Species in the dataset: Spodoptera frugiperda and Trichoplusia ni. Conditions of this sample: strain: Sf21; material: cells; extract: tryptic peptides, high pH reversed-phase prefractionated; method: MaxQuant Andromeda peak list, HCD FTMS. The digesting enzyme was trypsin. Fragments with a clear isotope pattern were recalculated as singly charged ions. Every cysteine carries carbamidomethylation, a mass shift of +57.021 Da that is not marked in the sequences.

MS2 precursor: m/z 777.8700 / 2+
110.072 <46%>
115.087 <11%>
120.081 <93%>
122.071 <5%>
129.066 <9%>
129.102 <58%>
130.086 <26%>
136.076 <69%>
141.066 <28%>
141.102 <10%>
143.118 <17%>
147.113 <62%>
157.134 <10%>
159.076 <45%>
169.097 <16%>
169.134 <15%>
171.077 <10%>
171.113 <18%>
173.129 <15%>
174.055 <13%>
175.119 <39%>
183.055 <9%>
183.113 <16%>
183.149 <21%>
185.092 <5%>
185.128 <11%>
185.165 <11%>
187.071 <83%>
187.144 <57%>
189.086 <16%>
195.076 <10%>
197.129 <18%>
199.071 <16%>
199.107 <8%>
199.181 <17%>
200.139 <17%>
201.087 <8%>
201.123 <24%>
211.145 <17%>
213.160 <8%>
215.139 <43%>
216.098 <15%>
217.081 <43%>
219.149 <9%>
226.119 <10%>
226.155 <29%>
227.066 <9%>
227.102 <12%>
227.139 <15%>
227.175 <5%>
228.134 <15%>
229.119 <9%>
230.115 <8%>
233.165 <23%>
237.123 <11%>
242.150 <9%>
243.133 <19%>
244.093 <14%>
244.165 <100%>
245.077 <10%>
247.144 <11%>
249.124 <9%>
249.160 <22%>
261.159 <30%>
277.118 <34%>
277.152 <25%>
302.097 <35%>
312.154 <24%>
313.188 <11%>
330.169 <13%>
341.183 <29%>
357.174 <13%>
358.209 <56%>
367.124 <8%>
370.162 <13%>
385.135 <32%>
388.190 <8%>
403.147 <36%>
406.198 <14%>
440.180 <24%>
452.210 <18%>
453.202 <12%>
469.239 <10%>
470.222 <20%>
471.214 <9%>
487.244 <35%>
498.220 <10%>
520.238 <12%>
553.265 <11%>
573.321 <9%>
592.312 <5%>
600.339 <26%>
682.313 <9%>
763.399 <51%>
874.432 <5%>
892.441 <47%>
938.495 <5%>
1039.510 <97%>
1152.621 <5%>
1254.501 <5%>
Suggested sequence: GEDTLFEYLENPK - almost certain, 99%
Modified residues: none | Calculated monoisotopic mass: 1553.7250 Da | Precursor mass error: +0.3 ppm | Matched intensity: 68% | Bonds covered: 10 of 12 | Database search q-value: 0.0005 | Precursor neutral mass: 1553.725 Da | Peptide ends: one end was not made by the enzyme | Order not shown by the fragments: G1-E2, L9-E10
Labelled peaks: 120.08 immonium F; 129.10 y1-H2O; 130.09 y1-NH3; 136.08 immonium Y; 147.11 y1; 159.08 a2; 187.07 b2; 187.14 internal TL-CO; 189.09 internal DT-CO; 197.13 internal TL-H2O; 199.07 internal DT-H2O; 215.14 internal TL; 216.10 internal EN-CO; 217.08 internal DT; 226.16 y2-H2O; 227.07 internal ED-H2O; 227.14 y2-NH3; 233.17 internal LF-CO; 243.13 internal LE; 244.09 internal EN; 244.17 y2; 245.08 internal ED; 249.12 internal FE-CO; 249.16 internal YL-CO; 261.16 internal LF; 277.12 internal FE; 277.15 internal YL; 302.10 b3; 312.15 internal DTL-H2O; 330.17 internal DTL; 341.18 y3-NH3; 358.21 y3; 385.14 b4-H2O; 403.15 b4; 406.20 internal EYL; 440.18 internal FEY; 469.24 y4-H2O; 470.22 y4-NH3; 498.22 b5-H2O; 520.24 internal YLEN; 553.27 internal LFEY; 600.34 y5; 763.40 y6; 874.43 y7-H2O; 892.44 y7; 1039.51 y8